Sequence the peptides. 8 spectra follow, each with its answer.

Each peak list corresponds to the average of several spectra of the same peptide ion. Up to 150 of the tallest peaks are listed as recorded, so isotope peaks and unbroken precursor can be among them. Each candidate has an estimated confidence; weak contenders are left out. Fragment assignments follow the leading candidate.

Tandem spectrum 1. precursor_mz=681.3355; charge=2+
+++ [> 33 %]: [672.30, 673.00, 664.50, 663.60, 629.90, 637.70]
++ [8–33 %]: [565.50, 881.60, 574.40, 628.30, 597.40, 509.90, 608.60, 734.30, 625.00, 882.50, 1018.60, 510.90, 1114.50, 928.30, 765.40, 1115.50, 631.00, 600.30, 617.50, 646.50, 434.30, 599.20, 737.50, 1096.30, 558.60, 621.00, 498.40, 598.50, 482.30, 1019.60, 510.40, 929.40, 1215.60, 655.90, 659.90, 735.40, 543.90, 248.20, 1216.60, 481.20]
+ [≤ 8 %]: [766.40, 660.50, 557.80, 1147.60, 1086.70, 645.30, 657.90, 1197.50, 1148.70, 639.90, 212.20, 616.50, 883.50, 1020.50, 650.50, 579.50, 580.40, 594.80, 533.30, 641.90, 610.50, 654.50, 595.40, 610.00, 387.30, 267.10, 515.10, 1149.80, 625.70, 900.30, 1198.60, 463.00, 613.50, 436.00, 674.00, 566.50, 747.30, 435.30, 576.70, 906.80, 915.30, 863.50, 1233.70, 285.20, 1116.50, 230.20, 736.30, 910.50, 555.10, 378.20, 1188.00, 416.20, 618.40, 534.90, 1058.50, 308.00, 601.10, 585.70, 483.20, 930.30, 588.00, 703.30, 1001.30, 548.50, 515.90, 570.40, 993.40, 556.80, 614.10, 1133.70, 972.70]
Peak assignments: y2 +TK = 248.20, y3 +W = 434.30, y4 +Y = 597.40, y5 +H = 734.30, y6 +F = 881.60, y7 +H = 1018.60, y7²⁺ = 509.90, y8 +E = 1147.60, y8²⁺ = 574.40, y9²⁺ +T = 625.00, b4 = 481.20, b5 +F = 628.30, b6 +H = 765.40, b7 +Y = 928.30, b8 +W = 1114.50, b9 +T = 1215.60, y2-H2O = 230.20, y3-H2O = 416.20, y6-H2O = 863.50, b6-H2O = 747.30, b7-H2O = 910.50, b9-H2O = 1197.50, prec-H2O²⁺ = 672.30, y3 iso1 = 435.30, y4 iso1 = 598.50, y5 iso1 = 735.40, b6 iso1 = 766.40, b7 iso1 = 929.40, y7 iso1 = 1019.60, y8 iso1 = 1148.70, b9-H2O iso1 = 1198.60, b9 iso1 = 1216.60
Call: LTEHFHYWTK
Probability correct: 0.99
Monoisotopic mass: 1360.6564 Da | Explained intensity: 37% | Residues whose order the peaks leave open: none

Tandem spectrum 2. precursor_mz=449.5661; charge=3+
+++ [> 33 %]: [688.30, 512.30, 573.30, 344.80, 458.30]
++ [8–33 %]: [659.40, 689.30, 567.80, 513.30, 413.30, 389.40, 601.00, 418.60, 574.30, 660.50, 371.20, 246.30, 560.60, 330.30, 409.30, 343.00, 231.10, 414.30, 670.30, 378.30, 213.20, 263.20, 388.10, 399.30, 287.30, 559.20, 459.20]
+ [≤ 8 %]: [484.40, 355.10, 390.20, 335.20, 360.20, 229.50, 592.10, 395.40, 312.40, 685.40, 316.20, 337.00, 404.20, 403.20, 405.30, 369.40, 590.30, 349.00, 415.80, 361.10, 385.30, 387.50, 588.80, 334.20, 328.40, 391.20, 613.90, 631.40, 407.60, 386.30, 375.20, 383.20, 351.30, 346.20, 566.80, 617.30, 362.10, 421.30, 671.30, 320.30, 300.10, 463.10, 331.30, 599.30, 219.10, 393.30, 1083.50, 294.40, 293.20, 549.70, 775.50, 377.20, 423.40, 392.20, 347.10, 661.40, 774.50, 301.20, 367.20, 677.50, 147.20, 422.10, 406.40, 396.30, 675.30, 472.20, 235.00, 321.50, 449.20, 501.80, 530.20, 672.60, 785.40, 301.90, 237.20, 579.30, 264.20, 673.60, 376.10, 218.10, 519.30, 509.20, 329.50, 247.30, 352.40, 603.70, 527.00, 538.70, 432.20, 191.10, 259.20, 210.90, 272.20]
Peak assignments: y1 +K = 147.20, y2 +V = 246.30, y4 +PD = 458.30, y5 +D = 573.30, y5²⁺ = 287.30, y6 +D = 688.30, y6²⁺ = 344.80, y7²⁺ +F = 418.60, y10²⁺ +VEA = 567.80, y11²⁺ +V = 617.30, b2 +IV = 213.20, b5 +VEA = 512.30, b6 +F = 659.40, b6²⁺ = 330.30, b7 +D = 774.50, b7²⁺ = 388.10, b11²⁺ = 601.00, y6-H2O = 670.30, y7-H2O²⁺ = 409.30, a4 = 413.30, y4 iso1 = 459.20, b5 iso1 = 513.30, y5 iso1 = 574.30, b6 iso1 = 660.50, y6 iso1 = 689.30
Call: IVVEAFDDPDVK
Probability correct: 0.99
Monoisotopic mass: 1345.6765 Da | Explained intensity: 56% | Residues whose order the peaks leave open: V3-A5, P9-D10

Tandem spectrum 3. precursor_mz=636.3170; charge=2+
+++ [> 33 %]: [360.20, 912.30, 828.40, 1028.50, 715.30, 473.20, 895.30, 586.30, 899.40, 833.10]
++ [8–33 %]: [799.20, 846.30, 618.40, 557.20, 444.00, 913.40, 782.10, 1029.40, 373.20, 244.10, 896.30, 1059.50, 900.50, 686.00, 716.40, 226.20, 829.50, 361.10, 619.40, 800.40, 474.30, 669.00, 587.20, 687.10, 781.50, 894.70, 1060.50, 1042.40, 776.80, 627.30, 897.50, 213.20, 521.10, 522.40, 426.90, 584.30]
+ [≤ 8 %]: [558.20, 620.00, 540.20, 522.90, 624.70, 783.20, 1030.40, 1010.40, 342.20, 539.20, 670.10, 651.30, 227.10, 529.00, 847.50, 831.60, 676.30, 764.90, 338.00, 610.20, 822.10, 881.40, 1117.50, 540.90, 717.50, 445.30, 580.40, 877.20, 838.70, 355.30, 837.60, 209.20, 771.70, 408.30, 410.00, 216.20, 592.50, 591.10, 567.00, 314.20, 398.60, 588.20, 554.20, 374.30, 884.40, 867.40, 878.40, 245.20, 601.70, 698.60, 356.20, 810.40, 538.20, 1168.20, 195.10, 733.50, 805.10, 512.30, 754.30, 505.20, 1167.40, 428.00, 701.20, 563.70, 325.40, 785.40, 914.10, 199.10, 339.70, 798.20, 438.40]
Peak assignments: y3 +FGH = 360.20, y4 +L = 473.20, y5 +L = 586.30, y6 +E = 715.30, y7 +L = 828.40, y8 +A = 899.40, y9 +E = 1028.50, b2 +NE = 244.10, b3 +E = 373.20, b4 +A = 444.00, b5 +L = 557.20, b7 +EL = 799.20, b8 +L = 912.30, b9 +F = 1059.50, y2-H2O = 195.10, y3-H2O = 342.20, y7-H2O = 810.40, y8-H2O = 881.40, b5-H2O = 539.20, b5-NH3 = 540.20, b9-NH3 = 1042.40, a8 = 884.40, prec-H2O²⁺ = 627.30, y3 iso1 = 361.10, b3 iso1 = 374.30, y4 iso1 = 474.30, b5 iso1 = 558.20, y5 iso1 = 587.20, y6 iso1 = 716.40, y7 iso1 = 829.50, y8 iso1 = 900.50, b8 iso1 = 913.40, y9 iso1 = 1029.40, b9 iso1 = 1060.50
Call: NEEALELLFGH
Probability correct: 0.99
Monoisotopic mass: 1270.6194 Da | Explained intensity: 58% | Residues whose order the peaks leave open: N1-E2, G10-H11

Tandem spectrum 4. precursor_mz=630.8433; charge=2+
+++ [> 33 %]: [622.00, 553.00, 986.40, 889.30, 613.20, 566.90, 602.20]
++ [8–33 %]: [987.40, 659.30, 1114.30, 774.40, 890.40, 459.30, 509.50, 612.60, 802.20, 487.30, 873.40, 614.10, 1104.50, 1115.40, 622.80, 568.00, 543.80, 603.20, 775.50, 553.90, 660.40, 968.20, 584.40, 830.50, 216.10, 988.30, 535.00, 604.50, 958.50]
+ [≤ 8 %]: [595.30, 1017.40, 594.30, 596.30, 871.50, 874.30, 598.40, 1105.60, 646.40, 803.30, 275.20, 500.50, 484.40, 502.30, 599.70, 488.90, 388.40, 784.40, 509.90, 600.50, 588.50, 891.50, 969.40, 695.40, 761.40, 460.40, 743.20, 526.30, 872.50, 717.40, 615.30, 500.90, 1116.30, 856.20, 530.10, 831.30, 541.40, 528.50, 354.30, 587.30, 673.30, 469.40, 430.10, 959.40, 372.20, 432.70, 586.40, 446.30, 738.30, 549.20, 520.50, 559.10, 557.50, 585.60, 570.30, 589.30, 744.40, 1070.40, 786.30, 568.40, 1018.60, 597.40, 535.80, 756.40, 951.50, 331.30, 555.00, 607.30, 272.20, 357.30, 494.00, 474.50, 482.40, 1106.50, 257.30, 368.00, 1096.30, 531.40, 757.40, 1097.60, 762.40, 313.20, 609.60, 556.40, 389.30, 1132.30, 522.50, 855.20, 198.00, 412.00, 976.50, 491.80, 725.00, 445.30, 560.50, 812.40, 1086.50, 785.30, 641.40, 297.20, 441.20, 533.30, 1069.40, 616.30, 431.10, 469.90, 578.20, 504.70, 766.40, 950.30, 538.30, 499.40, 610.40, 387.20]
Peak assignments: y2 +KK = 275.20, y4 +AL = 459.30, y6 +AE = 659.30, y7 +D = 774.40, y8 +D = 889.30, y9²⁺ +K = 509.50, y10 +S = 1104.50, y10²⁺ = 553.00, b4 = 372.20, b5 +D = 487.30, b6 +D = 602.20, b7 +A = 673.30, b8 +E = 802.20, b9 +A = 873.40, b10 +L = 986.40, y4-H2O = 441.20, y5-H2O = 570.30, y7-H2O = 756.40, y10-H2O²⁺ = 543.80, a3 = 216.10, prec-H2O²⁺ = 622.00, y4 iso1 = 460.40, b6 iso1 = 603.20, y6 iso1 = 660.40, y7 iso1 = 775.50, b8 iso1 = 803.30, b9 iso1 = 874.30, y8 iso1 = 890.40, b10 iso1 = 987.40, y10 iso1 = 1105.60
Call: GVSKDDAEALKK
Probability correct: 0.99
Monoisotopic mass: 1259.6721 Da | Explained intensity: 51% | Residues whose order the peaks leave open: G1-V2

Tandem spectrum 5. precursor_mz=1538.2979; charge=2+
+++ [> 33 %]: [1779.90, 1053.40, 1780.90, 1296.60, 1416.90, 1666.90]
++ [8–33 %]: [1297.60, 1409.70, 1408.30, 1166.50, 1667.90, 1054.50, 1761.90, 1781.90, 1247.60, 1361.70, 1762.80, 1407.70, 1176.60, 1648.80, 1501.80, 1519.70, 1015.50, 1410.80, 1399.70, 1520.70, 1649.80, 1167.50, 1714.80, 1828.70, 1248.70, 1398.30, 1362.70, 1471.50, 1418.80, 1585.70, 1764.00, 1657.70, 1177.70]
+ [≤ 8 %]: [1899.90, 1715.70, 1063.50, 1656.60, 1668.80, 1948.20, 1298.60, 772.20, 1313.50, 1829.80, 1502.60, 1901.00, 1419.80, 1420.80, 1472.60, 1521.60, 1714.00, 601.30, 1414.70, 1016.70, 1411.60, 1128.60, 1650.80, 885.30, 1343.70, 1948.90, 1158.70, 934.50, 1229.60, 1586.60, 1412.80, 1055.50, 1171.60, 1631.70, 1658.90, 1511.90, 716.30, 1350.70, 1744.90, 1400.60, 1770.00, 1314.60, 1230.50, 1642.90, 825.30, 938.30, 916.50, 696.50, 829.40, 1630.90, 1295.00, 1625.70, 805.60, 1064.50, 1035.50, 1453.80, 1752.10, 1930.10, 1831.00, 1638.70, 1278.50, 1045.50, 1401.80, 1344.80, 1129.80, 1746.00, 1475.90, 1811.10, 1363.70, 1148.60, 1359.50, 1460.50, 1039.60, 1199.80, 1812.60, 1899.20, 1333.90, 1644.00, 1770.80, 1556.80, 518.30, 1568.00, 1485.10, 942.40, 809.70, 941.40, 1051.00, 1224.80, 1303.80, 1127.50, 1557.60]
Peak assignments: y5 = 601.30, y6 +D = 716.30, y7 +I = 829.40, y9 +GE = 1015.50, y10 +I = 1128.60, y12 +PA = 1296.60, y13 +L = 1409.70, y16 +GTF = 1714.80, y18 +AN = 1899.90, b5 = 518.30, b9 = 934.50, b10 +E = 1063.50, b11 +L = 1176.60, b12 +A = 1247.60, b13 +N = 1361.70, b14 +G = 1418.80, b15 +T = 1519.70, b16 +F = 1666.90, b17 +L = 1779.90, b27²⁺ = 1416.90, y8-NH3 = 941.40, b9-H2O = 916.50, b10-H2O = 1045.50, b11-H2O = 1158.70, b12-H2O = 1229.60, b13-H2O = 1343.70, b15-H2O = 1501.80, b16-H2O = 1648.80, b17-H2O = 1761.90, a10 = 1035.50, a11 = 1148.60, b10 iso1 = 1064.50, b11 iso1 = 1177.70, b12-H2O iso1 = 1230.50, b12 iso1 = 1248.70, y12 iso1 = 1297.60, b13 iso1 = 1362.70, y13 iso1 = 1410.80, b14 iso1 = 1419.80, b15 iso1 = 1520.70, b16 iso1 = 1667.90, y16 iso1 = 1715.70, b17-H2O iso1 = 1762.80, b17 iso1 = 1780.90, y18 iso1 = 1901.00
Call: HPLAVSSLEELANGTFLPAIGEIDELDPK
Probability correct: 0.99
Monoisotopic mass: 3074.5812 Da | Explained intensity: 59% | Residues whose order the peaks leave open: H1-V5, S6-E9, P18-A19, G21-E22, E25-D27, P28-K29

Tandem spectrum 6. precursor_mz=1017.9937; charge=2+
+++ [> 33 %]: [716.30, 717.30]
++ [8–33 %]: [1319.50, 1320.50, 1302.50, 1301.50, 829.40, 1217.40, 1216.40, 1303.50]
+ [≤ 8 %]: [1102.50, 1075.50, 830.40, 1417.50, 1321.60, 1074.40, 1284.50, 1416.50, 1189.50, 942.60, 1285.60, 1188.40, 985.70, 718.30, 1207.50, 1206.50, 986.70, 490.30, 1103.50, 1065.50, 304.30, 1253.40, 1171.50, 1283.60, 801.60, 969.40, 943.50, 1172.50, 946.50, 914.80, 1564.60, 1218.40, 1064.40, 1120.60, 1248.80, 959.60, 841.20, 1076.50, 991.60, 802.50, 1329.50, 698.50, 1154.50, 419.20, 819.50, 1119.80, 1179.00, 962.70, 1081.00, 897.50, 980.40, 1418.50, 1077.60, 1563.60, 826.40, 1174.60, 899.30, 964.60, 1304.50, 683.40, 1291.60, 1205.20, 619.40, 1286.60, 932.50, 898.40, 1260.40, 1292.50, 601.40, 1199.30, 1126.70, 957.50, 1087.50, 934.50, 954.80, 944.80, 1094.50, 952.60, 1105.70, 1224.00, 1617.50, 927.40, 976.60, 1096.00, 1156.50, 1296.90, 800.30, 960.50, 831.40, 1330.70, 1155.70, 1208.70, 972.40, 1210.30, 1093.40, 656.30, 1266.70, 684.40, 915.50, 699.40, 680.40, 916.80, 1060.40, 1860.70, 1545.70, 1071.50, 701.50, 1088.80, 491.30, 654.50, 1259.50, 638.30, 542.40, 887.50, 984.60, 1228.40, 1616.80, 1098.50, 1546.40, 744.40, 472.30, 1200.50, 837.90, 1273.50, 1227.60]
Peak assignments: y2 +ER = 304.30, y4 +AD = 490.30, y6 +PE = 716.30, y7 +I = 829.40, y8 +L = 942.60, y9 +C(cam) = 1102.50, y10 +N = 1216.40, b10 = 1206.50, b11 +I = 1319.50, b9-H2O = 1075.50, b10-H2O = 1188.40, b10-NH3 = 1189.50, b11-H2O = 1301.50, b11-NH3 = 1302.50, a9 = 1065.50, y4 iso1 = 491.30, y6 iso1 = 717.30, y7 iso1 = 830.40, y8 iso1 = 943.50, b9-H2O iso1 = 1076.50, y9 iso1 = 1103.50, b11-NH3 iso1 = 1303.50, b11 iso1 = 1320.50
Call: LTEQFSINC(cam)LIPEADER
Probability correct: 0.99
Monoisotopic mass: 2033.9728 Da | Explained intensity: 61% | Residues whose order the peaks leave open: L1-I7, P12-E13, A14-D15, E16-R17

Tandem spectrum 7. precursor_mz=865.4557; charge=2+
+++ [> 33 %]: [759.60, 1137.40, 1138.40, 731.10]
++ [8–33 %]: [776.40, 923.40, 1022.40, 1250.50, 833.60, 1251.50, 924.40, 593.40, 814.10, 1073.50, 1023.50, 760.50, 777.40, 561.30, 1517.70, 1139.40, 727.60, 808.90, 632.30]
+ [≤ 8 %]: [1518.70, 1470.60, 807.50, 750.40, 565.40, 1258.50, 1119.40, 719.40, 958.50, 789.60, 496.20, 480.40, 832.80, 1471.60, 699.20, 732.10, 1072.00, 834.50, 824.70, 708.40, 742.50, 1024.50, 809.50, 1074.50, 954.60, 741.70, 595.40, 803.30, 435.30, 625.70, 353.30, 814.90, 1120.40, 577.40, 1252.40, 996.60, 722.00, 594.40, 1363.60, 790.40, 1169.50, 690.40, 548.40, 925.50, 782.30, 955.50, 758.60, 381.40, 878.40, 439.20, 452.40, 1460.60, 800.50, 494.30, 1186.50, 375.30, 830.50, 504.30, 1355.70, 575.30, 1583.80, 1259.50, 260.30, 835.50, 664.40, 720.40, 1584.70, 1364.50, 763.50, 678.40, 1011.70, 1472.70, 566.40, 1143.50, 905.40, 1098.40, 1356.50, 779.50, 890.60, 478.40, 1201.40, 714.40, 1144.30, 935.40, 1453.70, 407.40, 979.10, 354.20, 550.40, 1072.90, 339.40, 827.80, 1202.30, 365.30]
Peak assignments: y2 +LK = 260.30, y3 +D = 375.30, y4 +E = 504.30, y5 +G = 561.30, y6 +A = 632.30, y7 +S = 719.40, y8 +G = 776.40, y9 +M(ox) = 923.40, y10 +V = 1022.40, y11 +D = 1137.40, y12 +I = 1250.50, y13 +L = 1363.60, y14 +P = 1460.60, y14²⁺ = 731.10, y15 +G = 1517.70, y15²⁺ = 759.60, y16²⁺ +V = 808.90, b5 = 480.40, b6 +I = 593.40, b7 +D = 708.40, b8 +V = 807.50, b9 +M(ox) = 954.60, b12 +GSA = 1169.50, b14 +GE = 1355.70, b15 +D = 1470.60, b16 +L = 1583.80, y9-H2O = 905.40, y11-H2O = 1119.40, b6-H2O = 575.30, b7-H2O = 690.40, a6 = 565.40, a8 = 779.50, b6 iso1 = 594.40, y7 iso1 = 720.40, y8 iso1 = 777.40, y9 iso1 = 924.40, y10 iso1 = 1023.50, y11 iso1 = 1138.40, y12 iso1 = 1251.50, b14 iso1 = 1356.50, y13 iso1 = 1364.50, b15 iso1 = 1471.60, y15 iso1 = 1518.70, b16 iso1 = 1584.70
Call: LVGPLIDVM(ox)GSAGEDLK
Probability correct: 0.99
Monoisotopic mass: 1728.8968 Da | Explained intensity: 66% | Residues whose order the peaks leave open: none

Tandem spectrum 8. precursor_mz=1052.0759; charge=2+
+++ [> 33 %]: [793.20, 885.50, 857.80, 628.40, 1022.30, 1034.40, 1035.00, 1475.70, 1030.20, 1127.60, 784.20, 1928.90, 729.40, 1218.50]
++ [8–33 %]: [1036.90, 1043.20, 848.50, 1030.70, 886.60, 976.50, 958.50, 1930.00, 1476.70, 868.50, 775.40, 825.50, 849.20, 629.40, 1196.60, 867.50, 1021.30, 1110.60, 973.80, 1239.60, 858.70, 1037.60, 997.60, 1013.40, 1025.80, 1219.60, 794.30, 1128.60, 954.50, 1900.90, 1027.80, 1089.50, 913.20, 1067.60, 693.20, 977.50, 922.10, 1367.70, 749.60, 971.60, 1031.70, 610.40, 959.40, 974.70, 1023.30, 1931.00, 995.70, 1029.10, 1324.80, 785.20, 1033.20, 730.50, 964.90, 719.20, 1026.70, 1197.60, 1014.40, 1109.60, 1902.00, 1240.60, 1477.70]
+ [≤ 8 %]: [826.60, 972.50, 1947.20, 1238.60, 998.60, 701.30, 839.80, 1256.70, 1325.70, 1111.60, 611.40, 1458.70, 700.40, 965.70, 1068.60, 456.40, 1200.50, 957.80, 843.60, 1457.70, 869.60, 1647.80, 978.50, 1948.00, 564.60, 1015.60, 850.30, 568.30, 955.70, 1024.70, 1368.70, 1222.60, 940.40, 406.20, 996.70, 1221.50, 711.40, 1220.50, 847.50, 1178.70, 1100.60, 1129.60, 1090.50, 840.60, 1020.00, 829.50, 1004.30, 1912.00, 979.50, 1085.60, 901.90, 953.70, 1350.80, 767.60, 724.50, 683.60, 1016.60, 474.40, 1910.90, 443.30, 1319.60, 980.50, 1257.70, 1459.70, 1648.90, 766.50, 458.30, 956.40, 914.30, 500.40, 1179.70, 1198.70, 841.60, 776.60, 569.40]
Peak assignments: y4 = 474.40, y6 +PG = 628.40, y7 +R = 784.20, y8 +T = 885.50, y10 +IE = 1127.60, y11 +E = 1256.70, y13²⁺ +LK = 749.60, y14²⁺ +S = 793.20, y15²⁺ +E = 857.80, y16²⁺ +E = 922.10, y17²⁺ +F = 995.70, b6 = 719.20, b7 +K = 847.50, b8 +E = 976.50, b9 +I = 1089.50, b10 +E = 1218.50, b11 +T = 1319.60, b12 +R = 1475.70, b17 = 1928.90, y7-H2O = 766.50, y8-H2O = 867.50, y8-NH3 = 868.50, y10-H2O = 1109.60, y10-NH3 = 1110.60, y11-H2O = 1238.60, y11-NH3 = 1239.60, y12-NH3 = 1367.70, b6-H2O = 701.30, b7-H2O = 829.50, b8-H2O = 958.50, b10-H2O = 1200.50, b12-H2O = 1457.70, b12-NH3 = 1458.70, b17-H2O = 1910.90, prec-H2O²⁺ = 1043.20, y6 iso1 = 629.40, y7 iso1 = 785.20, y8-NH3 iso1 = 869.60, y8 iso1 = 886.60, b8 iso1 = 977.50, b9 iso1 = 1090.50, y10-NH3 iso1 = 1111.60, y10 iso1 = 1128.60, b10 iso1 = 1219.60, y11-NH3 iso1 = 1240.60, y11 iso1 = 1257.70, y12-NH3 iso1 = 1368.70, b12-NH3 iso1 = 1459.70, b12 iso1 = 1476.70, b17 iso1 = 1930.00
Call: LFEESLKEIETRPGSIVR
Probability correct: 0.99
Monoisotopic mass: 2102.1372 Da | Explained intensity: 49% | Residues whose order the peaks leave open: P13-G14, S15-V17

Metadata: Source species: Escherichia coli. Fragmentation was carried out by CID. Fragments were measured at unit resolution, so match them within 0.5 m/z.